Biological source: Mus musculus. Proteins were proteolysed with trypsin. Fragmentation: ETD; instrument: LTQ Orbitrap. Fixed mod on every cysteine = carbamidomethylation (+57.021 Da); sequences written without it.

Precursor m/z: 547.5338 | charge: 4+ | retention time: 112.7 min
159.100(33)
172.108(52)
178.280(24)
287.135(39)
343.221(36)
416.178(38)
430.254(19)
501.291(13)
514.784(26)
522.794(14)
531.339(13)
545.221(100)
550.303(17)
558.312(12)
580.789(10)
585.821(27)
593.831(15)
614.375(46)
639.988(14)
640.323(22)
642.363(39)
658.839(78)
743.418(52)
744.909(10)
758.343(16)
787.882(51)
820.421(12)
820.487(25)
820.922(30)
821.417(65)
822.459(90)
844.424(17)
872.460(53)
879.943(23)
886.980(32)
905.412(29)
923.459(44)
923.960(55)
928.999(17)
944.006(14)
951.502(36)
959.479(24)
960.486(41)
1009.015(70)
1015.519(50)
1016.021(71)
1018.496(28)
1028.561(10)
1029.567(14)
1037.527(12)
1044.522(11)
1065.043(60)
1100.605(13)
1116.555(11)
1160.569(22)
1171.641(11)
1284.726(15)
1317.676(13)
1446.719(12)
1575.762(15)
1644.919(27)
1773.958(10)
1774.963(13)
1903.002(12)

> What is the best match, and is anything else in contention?
#1 PGDEERGFLAAREELASALR (99%)

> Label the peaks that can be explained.
c5 (545.221); z15²⁺ (822.459); c12²⁺ (658.839); c19²⁺ M+1 (1016.021); z18²⁺ (1009.015); c17²⁺ M+1 (923.960); z8 (872.460); c2 (172.108); z7 (743.418); c14²⁺ (787.882); c19²⁺ (1015.519); z6 (614.375); c17²⁺ (923.459); c3 (287.135); z12²⁺ (642.363); c4 (416.178); z17²⁺ (951.502); z3 (343.221); z1 (159.100); z16²⁺ (886.980); c8 (905.412); c9 (1018.496); z11²⁺ (585.821); z15+H (1644.919); z9²⁺ (514.784); c16²⁺ (879.943); c11 (1160.569); z4 (430.254); c15²⁺ (844.424); z10²⁺ (550.303); c7 (758.343); z12+H (1284.726); z9+H (1029.567); z16+H M+1 (1774.963); z5 (501.291); z10+H (1100.605); z19²⁺ (1037.527); z17+H (1903.002); z11+H (1171.641); z16+H (1773.958); z9 (1028.561); c11²⁺ (580.789)

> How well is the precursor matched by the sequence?
The deviation from the calculated m/z of 547.5343 is -0.9 ppm.